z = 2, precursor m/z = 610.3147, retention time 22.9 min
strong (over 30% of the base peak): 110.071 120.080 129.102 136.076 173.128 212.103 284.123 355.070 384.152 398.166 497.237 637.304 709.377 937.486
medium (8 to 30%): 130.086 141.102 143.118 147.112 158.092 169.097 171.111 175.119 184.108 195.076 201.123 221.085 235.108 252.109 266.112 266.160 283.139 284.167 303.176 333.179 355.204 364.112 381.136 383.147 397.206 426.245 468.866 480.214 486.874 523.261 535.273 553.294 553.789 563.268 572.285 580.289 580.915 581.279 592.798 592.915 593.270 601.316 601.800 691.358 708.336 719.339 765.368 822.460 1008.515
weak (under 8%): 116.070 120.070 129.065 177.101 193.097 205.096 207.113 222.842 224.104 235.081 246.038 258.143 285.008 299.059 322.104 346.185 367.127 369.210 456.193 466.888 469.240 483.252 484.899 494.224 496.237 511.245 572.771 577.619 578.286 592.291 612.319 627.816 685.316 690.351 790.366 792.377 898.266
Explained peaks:
147.112,y1 +K
284.167,y2 +H
355.204,y3 +A
426.245,y4 +A
612.319,y5 +W
709.377,y6 +P
822.460,y7 +L
937.486,y8 +D
469.240,y8 2+
1008.515,y9 +A
553.294,y10 2+ +P
212.103,b2 +NP
283.139,b3 +A
398.166,b4 +D
511.245,b5 +L
129.102,y1-H2O
130.086,y1-NH3
266.160,y2-H2O
195.076,b2-NH3
266.112,b3-NH3
381.136,b4-NH3
494.224,b5-NH3
184.108,a2
483.252,a5
601.316,precursor-H2O 2+
601.800,precursor-NH3 2+
284.123,PAD internal
397.206,PADL internal
563.268,PWAAH internal
110.071,H immonium
Peptide matches:
#1 NPADLPWAAHK, near certain
Modified residues: none
Elemental formula: C56H82N16O15
Calculated mass: 1218.6146 Da
Error: +0.2 ppm
Explained intensity: 41%
Order taken from the database: none

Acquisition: The protease used was trypsin. MS/MS on Orbitrap Exploris 480, fragmentation by HCD.